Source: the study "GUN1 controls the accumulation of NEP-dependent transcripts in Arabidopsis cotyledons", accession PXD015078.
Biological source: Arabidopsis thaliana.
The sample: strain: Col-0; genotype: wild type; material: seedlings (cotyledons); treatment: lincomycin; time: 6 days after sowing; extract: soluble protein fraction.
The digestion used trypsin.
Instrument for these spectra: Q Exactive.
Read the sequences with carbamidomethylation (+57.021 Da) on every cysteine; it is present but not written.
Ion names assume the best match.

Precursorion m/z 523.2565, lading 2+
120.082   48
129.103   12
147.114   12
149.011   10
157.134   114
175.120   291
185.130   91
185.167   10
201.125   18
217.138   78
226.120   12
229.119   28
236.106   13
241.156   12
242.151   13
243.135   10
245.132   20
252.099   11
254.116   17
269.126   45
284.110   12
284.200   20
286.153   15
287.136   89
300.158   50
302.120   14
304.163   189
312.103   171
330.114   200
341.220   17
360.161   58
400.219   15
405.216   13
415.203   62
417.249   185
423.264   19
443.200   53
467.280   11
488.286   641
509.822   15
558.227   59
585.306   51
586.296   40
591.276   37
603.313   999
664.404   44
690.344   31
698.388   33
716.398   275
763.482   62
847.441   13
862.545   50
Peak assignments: internal-AI-CO (157.134); y1+ (175.120); internal-AI (185.130); internal-LD-CO (201.125); internal-ML-CO (217.138); internal-LD (229.119); internal-IE (243.135); internal-ML (245.132); y2-H2O+ (286.153); y2-NH3+ (287.136); internal-LDA (300.158); a3+ (302.120); y2+ (304.163); b3-H2O+ (312.103); b3+ (330.114); internal-MLD (360.161); y3-NH3+ (400.219); a4+ (415.203); y3+ (417.249); b4+ (443.200); y4+ (488.286); b5+ (558.227); y5-H2O+ (585.306); y5+ (603.313); y6-H2O+ (698.388); y6+ (716.398); y7+ (847.441)
ID: [Gln->pyro-Glu]-QSMLDAIER, probability 99%
Formula: C43H72N12O16S | Bonds covered: 7 of 8 | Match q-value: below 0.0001